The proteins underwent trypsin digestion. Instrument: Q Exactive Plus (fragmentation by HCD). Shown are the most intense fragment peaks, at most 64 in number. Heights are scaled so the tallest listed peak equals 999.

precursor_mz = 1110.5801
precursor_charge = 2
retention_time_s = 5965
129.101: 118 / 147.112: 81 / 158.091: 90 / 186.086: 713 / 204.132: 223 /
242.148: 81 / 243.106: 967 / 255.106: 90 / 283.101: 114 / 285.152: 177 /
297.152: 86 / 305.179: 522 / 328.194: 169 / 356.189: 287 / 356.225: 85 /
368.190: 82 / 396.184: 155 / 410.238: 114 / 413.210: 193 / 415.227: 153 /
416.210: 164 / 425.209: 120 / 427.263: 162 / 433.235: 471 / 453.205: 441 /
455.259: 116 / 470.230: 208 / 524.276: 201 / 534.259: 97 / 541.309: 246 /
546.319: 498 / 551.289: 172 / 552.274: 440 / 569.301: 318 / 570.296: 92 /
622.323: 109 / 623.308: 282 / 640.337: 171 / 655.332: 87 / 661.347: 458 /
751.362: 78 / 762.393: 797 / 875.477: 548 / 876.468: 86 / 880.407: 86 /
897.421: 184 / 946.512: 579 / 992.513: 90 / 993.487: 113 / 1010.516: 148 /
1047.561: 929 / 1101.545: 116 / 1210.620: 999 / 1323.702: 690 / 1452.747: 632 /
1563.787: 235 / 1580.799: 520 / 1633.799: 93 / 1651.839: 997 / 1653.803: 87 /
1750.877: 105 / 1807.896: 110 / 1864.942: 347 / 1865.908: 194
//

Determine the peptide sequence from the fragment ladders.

Precursor record: m/z 1110.5801 | charge 2+ | neutral mass 2219.146 Da.

From the C-terminus, the y series, with water plus one proton (19.018) as its origin:
y1 147.112: +128.094 = K
y2 204.132: +57.020 = G
y3 305.179: +101.047 = T
y4 433.235: +128.056 = Q
y5 546.319: +113.084 = L/I
y6 661.347: +115.028 = D
y7 762.393: +101.046 = T
y8 875.477: +113.084 = L/I
y9 946.512: +71.035 = A
y10 1047.561: +101.049 = T
y11 1210.620: +163.059 = Y
y12 1323.702: +113.082 = L/I
y13 1452.747: +129.045 = E
y14 1580.799: +128.052 = Q
y15 1651.839: +71.040 = A
y? 1864.942: +213.103 = maybe G + R, or N + V; order not shown
End of the y ladder to MH+: 355.21 = residues left unassigned

The b ions, taken from the N-terminus, build up from a proton (1.007):
b2 186.086: +185.079 = maybe A + N, or G + Q; order not shown
b3 243.106: +57.020 = G
b4 356.189: +113.083 = L/I
b5 413.210: +57.021 = G
b6 470.230: +57.020 = G
b7 569.301: +99.071 = V
b8 640.337: +71.036 = A
b? 1010.516: +370.179 = residues left unassigned

So far the sequence reads [185.079]GLGGVAQELYTALTDLQTGK, with masses in place of the unread parts. Any L could be I.

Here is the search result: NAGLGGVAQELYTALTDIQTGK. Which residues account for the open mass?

185.079 Da is NA, whose residues add up to 185.080.
Calculated mass 2219.143 Da; observed 2219.146 Da.

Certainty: 99%
Peaks accounted for: 147.112 y1; 204.132 y2; 305.179 y3; 433.235 y4; 546.319 y5; 661.347 y6; 762.393 y7; 875.477 y8; 946.512 y9; 1047.561 y10; 1210.620 y11; 1323.702 y12; 1452.747 y13; 1580.799 y14; 1651.839 y15; 1864.942 y18; 186.086 b2; 243.106 b3; 356.189 b4; 413.210 b5; 470.230 b6; 569.301 b7; 640.337 b8; 1010.516 b11; 129.101 y1-18; 415.227 y4-18; 416.210 y4-17; 1563.787 y14-17; 396.184 b5-17; 453.205 b6-17; 551.289 b7-18; 552.274 b7-17; 622.323 b8-18; 623.308 b8-17; 751.362 b9-17; 880.407 b10-17; 992.513 b11-18; 993.487 b11-17; 158.091 a2; 328.194 a4; 242.148 internal IQ; 285.152 internal GLGG